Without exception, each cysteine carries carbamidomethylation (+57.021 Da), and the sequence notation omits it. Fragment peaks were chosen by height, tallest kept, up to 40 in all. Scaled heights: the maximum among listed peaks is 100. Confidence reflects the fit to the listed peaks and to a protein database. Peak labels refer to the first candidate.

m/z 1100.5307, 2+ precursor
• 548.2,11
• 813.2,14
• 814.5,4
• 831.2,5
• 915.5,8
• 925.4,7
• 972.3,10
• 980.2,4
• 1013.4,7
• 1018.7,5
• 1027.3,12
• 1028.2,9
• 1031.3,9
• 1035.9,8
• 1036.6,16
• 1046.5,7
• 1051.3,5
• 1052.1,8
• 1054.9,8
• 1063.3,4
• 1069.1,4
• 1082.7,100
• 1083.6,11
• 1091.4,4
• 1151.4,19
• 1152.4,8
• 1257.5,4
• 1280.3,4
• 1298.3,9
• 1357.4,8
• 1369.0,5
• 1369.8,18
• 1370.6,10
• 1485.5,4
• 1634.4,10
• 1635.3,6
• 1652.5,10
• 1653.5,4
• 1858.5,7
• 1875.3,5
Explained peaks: y4 = 548.2 | y7 = 925.4 | y9 = 1151.4 | y10 = 1298.3 | y11 = 1369.8 | y15++ = 915.5 | y16++ = 972.3 | y17++ = 1035.9 | b7 = 831.2 | b14 = 1652.5 | b7-H2O = 813.2 | b9-H2O = 1031.3 | b11-H2O = 1257.5 | b12-NH3 = 1357.4 | b14-H2O = 1634.4 | b17++ or y17-H2O++ = 1027.3 | p-H2O++ = 1091.4 | y9 iso1 = 1152.4 | y11 iso1 = 1370.6 | b14-H2O iso1 = 1635.3 | b14 iso1 = 1653.5
Rank 1: EKLGCQDAFPEVYDKICK (very high)
Modified residues: only the fixed ones
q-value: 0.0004
Taxon: Homo sapiens
Observed mass: 2199.047 Da
Residues whose order the peaks leave open: G4-D7, P10-E11, V12-D14, K15-K18

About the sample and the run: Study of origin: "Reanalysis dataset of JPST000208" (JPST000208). The sample analysed here came from Homo sapiens. Cleavage enzyme: trypsin. MS/MS acquired on LTQ Orbitrap Velos. Fragments were measured at unit resolution, so match them within 0.5 m/z.